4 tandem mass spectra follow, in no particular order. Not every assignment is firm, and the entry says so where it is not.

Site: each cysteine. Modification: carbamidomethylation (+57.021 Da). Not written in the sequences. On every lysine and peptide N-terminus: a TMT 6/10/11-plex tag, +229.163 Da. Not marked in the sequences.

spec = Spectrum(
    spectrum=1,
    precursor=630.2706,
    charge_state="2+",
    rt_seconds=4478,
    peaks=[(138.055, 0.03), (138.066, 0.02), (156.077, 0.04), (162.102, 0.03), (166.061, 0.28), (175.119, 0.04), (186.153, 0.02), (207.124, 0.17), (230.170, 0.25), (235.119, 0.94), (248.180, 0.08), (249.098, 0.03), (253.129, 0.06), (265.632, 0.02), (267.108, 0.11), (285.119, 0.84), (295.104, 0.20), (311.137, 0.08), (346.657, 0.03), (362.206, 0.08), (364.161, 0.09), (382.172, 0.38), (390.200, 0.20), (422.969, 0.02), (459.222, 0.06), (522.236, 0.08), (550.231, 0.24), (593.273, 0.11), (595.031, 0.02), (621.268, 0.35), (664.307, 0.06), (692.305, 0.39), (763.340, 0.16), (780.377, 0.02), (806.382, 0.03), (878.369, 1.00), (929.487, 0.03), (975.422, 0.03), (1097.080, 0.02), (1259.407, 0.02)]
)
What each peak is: y2 285.119, y3 382.172, b1 390.200, b2 550.231, b3 621.268, b4 692.305, b5 763.340, b6 878.369, b7 975.422, y2-H2O 267.108, y3-H2O 364.161, y6-H2O++ 311.137, a1 362.206, a2 522.236, a3 593.273, a4 664.307, internal-PH-CO 207.124, internal-PH 235.119, intact tag 230.170
Putative peptide: CCAAADPHE - 99%
Matched intensity: 83%

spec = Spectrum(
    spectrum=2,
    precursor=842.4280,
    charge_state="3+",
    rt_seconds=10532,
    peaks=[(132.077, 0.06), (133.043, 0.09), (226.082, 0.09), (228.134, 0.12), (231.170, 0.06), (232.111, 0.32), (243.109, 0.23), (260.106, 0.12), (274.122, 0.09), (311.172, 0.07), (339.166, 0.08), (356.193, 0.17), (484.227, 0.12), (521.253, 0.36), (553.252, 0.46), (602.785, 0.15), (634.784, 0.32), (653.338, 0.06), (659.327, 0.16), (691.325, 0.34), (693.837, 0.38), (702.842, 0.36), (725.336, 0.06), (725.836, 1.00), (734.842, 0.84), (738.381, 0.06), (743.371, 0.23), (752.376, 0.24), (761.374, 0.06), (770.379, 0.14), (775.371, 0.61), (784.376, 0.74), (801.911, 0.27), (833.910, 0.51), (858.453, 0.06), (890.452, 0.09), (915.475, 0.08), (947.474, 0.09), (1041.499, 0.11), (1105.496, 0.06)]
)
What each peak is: y2 231.170, b7 1105.496, b7++ 553.252, b8++ 634.784, b9++ 691.325, b10++ 734.842, b11++ 784.376, b12++ 833.910, b13++ 890.452, b14++ 947.474, b7-CH4SO 1041.499, b10-H2O++ 725.836, b11-H2O++ 775.371, internal-LN 228.134, internal-CV-CO 232.111, internal-NQ 243.109, internal-CV 260.106, internal-LC 274.122, internal-LNQ 356.193, imm. C(cam) 133.043
Putative peptide: RM[Oxidation]PCAEDYLSVVLNQLCVL - 80% or RMP[Oxidation]CAEDYLSVVLNQLCVL - 15%

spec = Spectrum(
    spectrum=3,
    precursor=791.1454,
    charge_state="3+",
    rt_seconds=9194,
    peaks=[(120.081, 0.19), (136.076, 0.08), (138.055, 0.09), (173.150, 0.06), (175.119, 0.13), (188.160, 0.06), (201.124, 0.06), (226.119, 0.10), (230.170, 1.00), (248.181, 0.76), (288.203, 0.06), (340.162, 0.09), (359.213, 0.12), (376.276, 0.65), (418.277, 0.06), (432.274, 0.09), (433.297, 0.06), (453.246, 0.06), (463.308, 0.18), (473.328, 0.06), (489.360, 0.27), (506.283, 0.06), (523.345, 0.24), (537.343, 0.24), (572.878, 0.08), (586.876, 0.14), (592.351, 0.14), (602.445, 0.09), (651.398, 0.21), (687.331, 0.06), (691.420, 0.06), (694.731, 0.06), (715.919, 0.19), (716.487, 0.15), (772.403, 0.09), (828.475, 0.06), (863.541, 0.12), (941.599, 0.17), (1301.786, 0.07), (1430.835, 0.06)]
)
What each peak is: y1 376.276, y2 489.360, y3 602.445, y4 716.487, y6 941.599, b1 359.213, b2 506.283, b3 863.541, b3++ 432.274, b5++ 537.343, b6++ 586.876, b7 1301.786, b7++ 651.398, b8 1430.835, b8++ 715.919, b10++ 828.475, internal-PQ 226.119, internal-PQN 340.162, internal-PQNL 453.246, imm. F 120.081, intact tag 230.170
Putative peptide: EFKPLVEEPQNLIK - 99%
Matched intensity: 64%

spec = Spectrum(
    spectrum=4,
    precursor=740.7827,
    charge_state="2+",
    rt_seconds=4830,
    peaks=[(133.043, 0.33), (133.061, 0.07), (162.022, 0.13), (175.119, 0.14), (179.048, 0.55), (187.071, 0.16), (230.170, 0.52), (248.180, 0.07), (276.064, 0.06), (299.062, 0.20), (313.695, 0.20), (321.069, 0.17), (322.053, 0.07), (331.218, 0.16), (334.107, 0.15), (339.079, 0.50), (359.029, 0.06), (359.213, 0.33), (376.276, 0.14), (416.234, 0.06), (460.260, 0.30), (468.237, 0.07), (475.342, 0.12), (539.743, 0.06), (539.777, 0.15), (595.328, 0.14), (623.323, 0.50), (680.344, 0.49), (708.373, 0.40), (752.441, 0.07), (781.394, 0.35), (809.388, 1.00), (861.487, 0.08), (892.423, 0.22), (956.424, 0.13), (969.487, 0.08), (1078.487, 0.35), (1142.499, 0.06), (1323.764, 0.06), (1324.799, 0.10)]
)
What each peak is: y1 179.048, y2 339.079, b1 359.213, b2 460.260, b3 623.323, b4 680.344, b5 809.388, b6 956.424, y2-H2O 321.069, b6-CH4SO 892.423, b8-CH4SO 1078.487, a1 331.218, a3 595.328, a5 781.394, internal-GE 187.071, internal-DC 276.064, internal-GEM[Oxidation] 334.107, imm. C(cam) 133.043, intact tag 230.170
Putative peptide: ETYGEM[Oxidation]ADCC - 99%
Matched intensity: 73%

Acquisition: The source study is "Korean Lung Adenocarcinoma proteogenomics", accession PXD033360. In terms of species, the sample is from Homo sapiens. Protein cleavage by trypsin. Instrument: Q Exactive (fragmentation by HCD).